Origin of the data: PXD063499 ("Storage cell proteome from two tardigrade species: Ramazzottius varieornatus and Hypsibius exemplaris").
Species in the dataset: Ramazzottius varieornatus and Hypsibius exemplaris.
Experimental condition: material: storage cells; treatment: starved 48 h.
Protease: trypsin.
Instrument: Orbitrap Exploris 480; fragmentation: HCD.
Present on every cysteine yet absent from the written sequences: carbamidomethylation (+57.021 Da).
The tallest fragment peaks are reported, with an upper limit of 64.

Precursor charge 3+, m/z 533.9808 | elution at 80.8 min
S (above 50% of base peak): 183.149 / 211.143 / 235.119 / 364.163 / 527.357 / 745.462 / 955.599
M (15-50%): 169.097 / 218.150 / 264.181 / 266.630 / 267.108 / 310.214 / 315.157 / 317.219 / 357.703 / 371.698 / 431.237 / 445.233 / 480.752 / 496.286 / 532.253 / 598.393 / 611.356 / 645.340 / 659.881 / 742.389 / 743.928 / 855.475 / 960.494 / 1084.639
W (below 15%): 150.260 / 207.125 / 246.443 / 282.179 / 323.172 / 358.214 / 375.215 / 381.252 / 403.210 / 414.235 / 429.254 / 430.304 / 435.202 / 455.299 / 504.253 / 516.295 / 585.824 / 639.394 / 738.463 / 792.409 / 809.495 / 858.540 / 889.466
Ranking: {"LPAPHEPLFAPLVAK": "confident"}
Mods: none; Formula: C78H122N18O18; Precursor mass error: +1.3 ppm; Intensity explained: 79%; Bond coverage: 13 of 14; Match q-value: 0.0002; Species: Ramazzottius varieornatus
Fragment assignments: internal PA at 169.097; a2 at 183.149; internal PH-28 at 207.125; b2 at 211.143; y2 at 218.150; internal PH at 235.119; y5^2+ at 264.181; internal HE at 267.108; b3 at 282.179; internal PLV at 310.214; y3 at 317.219; b6^2+ at 323.172; internal PLF at 358.214; internal PHE at 364.163; b7^2+ at 371.698; internal APLV at 381.252; internal PAPH at 403.210; y4 at 430.304; internal APHE at 435.202; y14^3+ at 496.286; b5 at 516.295; y5 at 527.357; internal PAPHE at 532.253; b11^2+ at 585.824; y6 at 598.393; y11^2+ at 611.356; b6 at 645.340; y12^2+ at 659.881; b7 at 742.389; y14^2+ at 743.928; y7 at 745.462; b8 at 855.475; y8 at 858.540; y9 at 955.599; y10 at 1084.639